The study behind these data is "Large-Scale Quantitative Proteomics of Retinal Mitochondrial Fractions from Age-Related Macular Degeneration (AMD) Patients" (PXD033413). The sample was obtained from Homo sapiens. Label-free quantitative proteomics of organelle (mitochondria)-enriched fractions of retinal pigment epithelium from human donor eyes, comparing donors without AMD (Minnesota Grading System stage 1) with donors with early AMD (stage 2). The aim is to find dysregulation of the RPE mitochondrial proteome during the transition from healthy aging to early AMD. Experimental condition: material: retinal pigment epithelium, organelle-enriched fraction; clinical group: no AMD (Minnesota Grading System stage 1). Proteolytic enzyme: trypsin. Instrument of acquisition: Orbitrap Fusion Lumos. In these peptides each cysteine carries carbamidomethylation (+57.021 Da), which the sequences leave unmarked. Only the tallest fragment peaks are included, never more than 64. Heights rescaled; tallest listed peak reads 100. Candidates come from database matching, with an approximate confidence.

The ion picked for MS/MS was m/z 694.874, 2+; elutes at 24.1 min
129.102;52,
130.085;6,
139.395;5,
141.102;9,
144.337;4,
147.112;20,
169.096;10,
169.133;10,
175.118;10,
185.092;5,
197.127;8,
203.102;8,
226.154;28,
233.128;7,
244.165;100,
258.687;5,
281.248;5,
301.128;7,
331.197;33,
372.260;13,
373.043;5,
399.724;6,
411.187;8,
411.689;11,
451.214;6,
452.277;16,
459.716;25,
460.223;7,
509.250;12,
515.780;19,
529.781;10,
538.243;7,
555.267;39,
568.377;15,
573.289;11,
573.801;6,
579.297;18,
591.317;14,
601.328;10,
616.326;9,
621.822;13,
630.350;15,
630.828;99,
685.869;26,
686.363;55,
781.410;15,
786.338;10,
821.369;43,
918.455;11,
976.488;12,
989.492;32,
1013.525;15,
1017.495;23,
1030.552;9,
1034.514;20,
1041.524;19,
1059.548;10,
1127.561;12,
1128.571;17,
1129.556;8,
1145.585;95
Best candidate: RPWDHEPVKPK
Reliability: confident
Mods: none
Monoisotopic mass: 1387.7361 Da
Explained intensity: 55%
Bond coverage: 6 of 10
Organism: Homo sapiens
Measured neutral mass: 1387.733 Da
Peak identities: 129.102 [y1-H2O]; 130.085 [y1-NH3]; 147.112 [y1]; 169.133 [int(PV-CO)]; 197.127 [int(PV)]; 226.154 [y2-H2O]; 244.165 [y2]; 372.260 [y3]; 411.187 [b6²⁺]; 459.716 [b7²⁺]; 509.250 [b8²⁺]; 538.243 [b4-NH3]; 555.267 [b4]; 568.377 [y5]; 573.289 [b9²⁺]; 621.822 [b10²⁺]; 685.869 [parent-H2O²⁺]; 686.363 [parent-NH3²⁺]; 821.369 [b6]; 989.492 [a8]; 1017.495 [b8]; 1145.585 [b9]